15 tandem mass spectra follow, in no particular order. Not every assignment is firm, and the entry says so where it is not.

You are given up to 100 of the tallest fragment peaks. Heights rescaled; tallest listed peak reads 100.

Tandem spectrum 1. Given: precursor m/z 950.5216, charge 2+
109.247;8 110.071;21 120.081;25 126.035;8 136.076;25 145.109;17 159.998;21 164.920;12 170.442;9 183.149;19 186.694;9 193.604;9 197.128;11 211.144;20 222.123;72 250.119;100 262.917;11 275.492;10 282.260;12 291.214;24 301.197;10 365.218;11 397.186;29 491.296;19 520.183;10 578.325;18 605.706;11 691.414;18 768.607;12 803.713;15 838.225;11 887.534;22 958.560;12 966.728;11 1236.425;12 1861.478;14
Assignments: no assignments
Leading candidate: no reliable match

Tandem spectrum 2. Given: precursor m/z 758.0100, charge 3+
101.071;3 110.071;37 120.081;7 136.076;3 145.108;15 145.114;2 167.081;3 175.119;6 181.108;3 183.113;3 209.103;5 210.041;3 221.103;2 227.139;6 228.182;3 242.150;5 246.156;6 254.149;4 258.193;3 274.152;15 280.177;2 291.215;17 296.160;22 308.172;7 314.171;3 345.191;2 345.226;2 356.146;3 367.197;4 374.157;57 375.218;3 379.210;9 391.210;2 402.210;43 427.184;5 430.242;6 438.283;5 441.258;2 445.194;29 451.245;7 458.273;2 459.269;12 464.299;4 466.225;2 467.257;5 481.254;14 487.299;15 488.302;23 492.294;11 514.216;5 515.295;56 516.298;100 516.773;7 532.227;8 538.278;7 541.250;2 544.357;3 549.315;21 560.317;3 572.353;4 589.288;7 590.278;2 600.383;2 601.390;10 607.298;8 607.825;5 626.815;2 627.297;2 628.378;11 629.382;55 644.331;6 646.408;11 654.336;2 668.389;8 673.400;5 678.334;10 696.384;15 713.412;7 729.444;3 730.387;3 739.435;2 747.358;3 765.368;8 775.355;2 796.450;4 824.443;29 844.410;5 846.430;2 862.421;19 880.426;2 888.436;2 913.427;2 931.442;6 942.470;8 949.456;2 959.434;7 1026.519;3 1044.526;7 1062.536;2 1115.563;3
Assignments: no assignments
Leading candidate: unassigned

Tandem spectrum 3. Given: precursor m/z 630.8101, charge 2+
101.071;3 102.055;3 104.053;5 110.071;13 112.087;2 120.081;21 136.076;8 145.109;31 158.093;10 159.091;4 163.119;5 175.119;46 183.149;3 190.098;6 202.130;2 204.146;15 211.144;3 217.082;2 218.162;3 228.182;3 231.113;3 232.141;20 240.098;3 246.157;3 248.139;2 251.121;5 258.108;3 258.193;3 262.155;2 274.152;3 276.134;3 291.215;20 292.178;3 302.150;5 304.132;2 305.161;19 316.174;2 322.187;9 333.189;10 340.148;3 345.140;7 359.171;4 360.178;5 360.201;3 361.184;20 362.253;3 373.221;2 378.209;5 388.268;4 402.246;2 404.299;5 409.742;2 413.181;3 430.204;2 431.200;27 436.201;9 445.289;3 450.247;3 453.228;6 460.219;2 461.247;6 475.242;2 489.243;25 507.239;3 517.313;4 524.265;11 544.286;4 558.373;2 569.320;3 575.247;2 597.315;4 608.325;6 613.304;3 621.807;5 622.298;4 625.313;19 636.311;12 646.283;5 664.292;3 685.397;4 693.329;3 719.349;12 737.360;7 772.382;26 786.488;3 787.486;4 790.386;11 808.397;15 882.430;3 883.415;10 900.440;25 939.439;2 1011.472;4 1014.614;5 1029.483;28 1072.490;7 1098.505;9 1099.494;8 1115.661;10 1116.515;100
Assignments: no assignments
Leading candidate: not identified

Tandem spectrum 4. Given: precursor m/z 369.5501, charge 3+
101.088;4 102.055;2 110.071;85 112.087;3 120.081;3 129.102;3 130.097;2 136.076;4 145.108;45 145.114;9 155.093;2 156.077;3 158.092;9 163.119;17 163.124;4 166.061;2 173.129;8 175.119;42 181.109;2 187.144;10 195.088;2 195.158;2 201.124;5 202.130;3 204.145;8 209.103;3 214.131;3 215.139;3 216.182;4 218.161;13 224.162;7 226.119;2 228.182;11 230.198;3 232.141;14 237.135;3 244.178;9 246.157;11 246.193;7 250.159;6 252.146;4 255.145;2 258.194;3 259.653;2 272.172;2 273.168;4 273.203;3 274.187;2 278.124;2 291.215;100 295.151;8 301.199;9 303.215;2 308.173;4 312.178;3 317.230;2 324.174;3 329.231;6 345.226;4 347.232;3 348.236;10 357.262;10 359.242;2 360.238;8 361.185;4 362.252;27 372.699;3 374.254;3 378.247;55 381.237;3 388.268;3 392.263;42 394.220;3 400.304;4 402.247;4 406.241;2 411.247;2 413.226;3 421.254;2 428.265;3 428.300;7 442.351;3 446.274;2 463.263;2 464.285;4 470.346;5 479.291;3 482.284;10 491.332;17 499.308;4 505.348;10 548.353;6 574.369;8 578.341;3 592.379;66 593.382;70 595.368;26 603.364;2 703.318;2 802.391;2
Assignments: no assignments
Leading candidate: no reliable match

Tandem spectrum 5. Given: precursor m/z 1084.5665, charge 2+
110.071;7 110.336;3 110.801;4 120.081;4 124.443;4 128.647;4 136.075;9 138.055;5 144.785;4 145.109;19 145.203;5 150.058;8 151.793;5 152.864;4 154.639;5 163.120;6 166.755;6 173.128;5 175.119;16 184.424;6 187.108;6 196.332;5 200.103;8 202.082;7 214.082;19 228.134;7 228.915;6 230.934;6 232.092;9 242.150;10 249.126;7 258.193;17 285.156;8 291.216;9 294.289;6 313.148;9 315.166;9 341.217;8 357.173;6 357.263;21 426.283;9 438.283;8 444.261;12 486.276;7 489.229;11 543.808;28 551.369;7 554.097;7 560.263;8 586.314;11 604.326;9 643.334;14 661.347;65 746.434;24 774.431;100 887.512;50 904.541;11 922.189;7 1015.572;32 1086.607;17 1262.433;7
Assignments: no assignments
Leading candidate: unidentified

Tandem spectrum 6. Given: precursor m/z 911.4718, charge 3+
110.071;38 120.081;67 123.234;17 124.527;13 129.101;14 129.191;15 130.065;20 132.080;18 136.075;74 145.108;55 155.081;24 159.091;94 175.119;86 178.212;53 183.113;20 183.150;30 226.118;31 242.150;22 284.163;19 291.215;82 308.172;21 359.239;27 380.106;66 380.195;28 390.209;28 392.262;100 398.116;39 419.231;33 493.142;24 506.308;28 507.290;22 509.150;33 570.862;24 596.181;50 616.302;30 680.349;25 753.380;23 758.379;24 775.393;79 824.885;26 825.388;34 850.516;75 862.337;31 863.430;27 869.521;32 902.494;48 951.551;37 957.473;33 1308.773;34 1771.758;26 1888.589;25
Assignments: no assignments
Leading candidate: none found

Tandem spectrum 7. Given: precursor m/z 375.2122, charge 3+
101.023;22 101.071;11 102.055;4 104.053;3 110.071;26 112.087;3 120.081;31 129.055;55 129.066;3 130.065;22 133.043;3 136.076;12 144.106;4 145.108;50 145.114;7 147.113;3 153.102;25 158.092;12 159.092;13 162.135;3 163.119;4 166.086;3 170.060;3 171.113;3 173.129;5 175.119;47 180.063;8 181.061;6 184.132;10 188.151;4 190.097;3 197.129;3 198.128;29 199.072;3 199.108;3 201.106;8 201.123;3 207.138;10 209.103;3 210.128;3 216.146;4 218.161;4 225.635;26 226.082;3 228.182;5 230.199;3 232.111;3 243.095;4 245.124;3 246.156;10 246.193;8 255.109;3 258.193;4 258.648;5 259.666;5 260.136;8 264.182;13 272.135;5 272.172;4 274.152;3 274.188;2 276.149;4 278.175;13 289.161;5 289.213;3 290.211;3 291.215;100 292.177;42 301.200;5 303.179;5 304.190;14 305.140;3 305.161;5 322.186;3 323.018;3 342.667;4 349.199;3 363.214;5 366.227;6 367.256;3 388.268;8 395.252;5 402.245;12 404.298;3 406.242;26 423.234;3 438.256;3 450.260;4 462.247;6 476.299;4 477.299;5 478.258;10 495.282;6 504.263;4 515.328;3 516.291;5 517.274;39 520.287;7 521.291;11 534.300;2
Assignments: no assignments
Leading candidate: unassigned

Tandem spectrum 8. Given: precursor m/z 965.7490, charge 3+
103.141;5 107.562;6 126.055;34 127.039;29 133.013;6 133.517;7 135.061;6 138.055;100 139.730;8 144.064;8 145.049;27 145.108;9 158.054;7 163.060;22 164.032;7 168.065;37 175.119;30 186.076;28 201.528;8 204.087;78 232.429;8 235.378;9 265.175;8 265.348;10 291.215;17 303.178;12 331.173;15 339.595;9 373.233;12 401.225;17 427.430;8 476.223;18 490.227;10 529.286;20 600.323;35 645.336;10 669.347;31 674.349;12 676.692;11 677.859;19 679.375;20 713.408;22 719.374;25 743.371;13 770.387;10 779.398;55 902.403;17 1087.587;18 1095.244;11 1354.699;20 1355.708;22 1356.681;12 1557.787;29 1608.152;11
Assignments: no assignments
Leading candidate: not identified

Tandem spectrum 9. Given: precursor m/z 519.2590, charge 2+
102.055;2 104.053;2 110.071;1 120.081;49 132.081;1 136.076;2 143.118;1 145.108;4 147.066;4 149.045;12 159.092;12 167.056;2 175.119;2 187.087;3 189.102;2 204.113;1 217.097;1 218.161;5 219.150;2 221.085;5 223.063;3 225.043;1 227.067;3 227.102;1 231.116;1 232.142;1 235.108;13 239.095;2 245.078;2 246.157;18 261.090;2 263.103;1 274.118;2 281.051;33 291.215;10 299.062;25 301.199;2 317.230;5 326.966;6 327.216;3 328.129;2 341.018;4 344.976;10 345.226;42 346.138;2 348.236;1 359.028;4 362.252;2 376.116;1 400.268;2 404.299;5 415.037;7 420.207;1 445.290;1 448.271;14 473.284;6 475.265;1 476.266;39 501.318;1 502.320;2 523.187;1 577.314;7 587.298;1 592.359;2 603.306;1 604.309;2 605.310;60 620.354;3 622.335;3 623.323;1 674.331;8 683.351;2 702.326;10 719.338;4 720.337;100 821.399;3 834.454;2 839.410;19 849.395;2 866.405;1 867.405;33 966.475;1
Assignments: no assignments
Leading candidate: unassigned

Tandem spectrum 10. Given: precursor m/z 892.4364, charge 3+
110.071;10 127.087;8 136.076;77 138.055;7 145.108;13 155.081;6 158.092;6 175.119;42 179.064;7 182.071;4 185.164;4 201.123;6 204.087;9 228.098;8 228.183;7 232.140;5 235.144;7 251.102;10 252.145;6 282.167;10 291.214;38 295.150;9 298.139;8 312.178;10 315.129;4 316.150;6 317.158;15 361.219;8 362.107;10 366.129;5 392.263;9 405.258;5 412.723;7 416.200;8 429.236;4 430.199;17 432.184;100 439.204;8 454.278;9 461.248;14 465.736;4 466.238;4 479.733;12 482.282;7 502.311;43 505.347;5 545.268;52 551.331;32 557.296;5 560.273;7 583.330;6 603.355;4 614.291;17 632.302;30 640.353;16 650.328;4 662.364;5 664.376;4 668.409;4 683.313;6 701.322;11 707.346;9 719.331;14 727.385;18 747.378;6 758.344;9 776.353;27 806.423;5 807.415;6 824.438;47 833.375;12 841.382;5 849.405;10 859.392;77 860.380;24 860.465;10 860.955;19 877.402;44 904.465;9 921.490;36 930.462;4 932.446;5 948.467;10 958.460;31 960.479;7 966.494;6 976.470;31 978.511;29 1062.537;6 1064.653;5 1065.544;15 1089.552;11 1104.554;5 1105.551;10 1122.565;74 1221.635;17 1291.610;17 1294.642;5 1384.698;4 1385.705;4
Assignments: no assignments
Leading candidate: no confident match

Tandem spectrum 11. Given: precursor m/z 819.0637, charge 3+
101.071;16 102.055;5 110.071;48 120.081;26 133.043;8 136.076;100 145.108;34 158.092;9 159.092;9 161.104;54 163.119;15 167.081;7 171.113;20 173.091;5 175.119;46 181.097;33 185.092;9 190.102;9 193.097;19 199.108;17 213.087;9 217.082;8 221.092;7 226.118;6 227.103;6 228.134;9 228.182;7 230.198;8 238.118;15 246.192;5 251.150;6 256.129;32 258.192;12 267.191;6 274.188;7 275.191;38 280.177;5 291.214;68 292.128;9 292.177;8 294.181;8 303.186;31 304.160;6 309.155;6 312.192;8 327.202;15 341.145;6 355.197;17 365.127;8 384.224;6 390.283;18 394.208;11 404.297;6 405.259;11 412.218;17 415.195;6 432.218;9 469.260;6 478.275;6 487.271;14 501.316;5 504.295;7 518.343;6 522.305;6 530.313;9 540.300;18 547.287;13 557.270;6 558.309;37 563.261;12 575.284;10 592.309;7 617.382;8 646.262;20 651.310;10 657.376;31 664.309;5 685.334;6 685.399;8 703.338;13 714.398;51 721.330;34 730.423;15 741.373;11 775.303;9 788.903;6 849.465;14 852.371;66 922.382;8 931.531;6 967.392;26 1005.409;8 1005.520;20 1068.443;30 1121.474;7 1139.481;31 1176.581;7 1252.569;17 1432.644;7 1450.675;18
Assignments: no assignments
Leading candidate: unidentified

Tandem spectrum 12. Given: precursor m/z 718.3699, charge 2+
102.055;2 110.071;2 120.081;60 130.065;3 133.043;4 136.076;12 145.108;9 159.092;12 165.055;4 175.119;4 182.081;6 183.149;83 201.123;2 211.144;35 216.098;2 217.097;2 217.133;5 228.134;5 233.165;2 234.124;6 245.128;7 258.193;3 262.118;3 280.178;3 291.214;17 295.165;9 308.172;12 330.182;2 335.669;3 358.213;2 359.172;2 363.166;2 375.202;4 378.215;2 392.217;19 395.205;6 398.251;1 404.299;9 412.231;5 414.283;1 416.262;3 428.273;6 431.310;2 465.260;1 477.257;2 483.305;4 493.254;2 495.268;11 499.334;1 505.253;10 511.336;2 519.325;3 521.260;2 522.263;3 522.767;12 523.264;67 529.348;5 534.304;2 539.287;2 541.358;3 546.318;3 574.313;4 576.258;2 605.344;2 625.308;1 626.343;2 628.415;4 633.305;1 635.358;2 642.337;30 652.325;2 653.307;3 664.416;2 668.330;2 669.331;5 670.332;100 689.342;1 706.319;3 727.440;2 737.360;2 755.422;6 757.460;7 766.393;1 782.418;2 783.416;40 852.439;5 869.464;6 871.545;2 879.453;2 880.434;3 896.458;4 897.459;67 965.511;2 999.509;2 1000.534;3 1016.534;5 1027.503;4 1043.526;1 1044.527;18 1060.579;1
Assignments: no assignments
Leading candidate: no reliable match

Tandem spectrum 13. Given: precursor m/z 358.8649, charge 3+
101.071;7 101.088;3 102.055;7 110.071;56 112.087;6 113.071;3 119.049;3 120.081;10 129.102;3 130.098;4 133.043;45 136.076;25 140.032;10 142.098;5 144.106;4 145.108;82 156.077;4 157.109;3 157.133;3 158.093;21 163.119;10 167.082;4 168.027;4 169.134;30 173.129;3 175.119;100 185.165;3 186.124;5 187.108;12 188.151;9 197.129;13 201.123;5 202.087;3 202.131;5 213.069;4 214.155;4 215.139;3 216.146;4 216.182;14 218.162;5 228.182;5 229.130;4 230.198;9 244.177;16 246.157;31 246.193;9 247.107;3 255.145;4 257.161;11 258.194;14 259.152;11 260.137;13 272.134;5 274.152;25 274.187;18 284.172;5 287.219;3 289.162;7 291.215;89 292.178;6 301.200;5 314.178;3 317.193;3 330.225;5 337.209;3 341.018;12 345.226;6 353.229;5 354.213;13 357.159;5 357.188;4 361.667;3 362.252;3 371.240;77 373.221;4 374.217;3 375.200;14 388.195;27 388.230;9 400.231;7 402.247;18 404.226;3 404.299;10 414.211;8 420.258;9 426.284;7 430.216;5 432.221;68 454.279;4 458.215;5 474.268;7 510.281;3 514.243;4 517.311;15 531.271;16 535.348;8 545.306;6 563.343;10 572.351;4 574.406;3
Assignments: no assignments
Leading candidate: no peptide assigned

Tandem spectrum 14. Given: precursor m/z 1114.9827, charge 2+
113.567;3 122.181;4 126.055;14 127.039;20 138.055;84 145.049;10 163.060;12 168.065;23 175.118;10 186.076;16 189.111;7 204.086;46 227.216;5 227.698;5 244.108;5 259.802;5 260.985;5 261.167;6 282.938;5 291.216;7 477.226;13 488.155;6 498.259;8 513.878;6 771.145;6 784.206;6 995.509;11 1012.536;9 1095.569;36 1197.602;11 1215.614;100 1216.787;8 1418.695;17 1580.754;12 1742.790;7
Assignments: no assignments
Leading candidate: unassigned

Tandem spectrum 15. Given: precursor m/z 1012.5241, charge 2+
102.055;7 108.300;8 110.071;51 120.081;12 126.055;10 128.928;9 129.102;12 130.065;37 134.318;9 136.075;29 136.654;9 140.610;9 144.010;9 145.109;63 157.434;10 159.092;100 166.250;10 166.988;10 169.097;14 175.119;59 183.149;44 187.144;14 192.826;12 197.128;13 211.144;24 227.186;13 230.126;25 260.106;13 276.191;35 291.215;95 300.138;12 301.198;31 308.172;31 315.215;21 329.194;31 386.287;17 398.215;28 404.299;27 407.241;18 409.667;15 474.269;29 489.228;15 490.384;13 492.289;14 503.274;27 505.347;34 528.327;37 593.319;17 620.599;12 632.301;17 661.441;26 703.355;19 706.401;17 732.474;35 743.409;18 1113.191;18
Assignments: no assignments
Leading candidate: no confident match

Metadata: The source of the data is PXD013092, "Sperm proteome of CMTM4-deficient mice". The sample was prepared from Mus musculus. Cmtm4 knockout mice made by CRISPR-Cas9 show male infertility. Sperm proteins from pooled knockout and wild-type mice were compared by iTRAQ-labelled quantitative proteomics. The enzyme used for digestion was trypsin. The spectra were recorded on Q Exactive.